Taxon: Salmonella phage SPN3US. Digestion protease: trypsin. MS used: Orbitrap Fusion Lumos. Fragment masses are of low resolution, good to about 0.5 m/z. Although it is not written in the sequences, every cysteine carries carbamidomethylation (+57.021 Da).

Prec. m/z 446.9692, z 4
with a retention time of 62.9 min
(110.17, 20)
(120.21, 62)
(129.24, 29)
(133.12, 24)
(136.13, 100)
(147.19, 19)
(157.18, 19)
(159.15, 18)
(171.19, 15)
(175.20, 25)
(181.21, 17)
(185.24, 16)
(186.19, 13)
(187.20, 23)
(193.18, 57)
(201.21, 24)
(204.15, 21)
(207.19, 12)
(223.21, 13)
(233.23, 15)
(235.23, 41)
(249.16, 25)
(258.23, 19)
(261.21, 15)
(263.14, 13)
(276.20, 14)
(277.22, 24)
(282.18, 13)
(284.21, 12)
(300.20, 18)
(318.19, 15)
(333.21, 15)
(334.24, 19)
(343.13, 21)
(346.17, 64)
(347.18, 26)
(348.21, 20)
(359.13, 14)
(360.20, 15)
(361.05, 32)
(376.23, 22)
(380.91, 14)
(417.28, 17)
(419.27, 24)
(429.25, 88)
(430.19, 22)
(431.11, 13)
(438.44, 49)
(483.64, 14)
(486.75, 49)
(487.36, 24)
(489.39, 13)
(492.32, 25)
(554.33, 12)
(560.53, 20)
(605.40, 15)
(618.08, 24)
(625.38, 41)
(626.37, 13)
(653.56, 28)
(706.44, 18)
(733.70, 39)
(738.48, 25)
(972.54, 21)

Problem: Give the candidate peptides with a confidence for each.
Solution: VGYCADFPHIAHLER (prob. 99%)

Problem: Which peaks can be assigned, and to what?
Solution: 136.13 (immonium Y); 120.21 (immonium F); 438.44 (y7^2); 486.75 (y8^2); 625.38 (y5); 733.70 (y12^2); 129.24 (a2); 653.56 (y11^2); 175.20 (y1); 738.48 (y6); 618.08 (y10^2); 972.54 (y8); 560.53 (y9^2); 110.17 (immonium H); 157.18 (b2); 417.28 (y3); 626.37 (y5+i); 554.33 (y4)

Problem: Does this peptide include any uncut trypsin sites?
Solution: There are none.

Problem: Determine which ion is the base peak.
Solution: The ion immonium Y accounts for m/z 136.13: the immonium ion of tyrosine.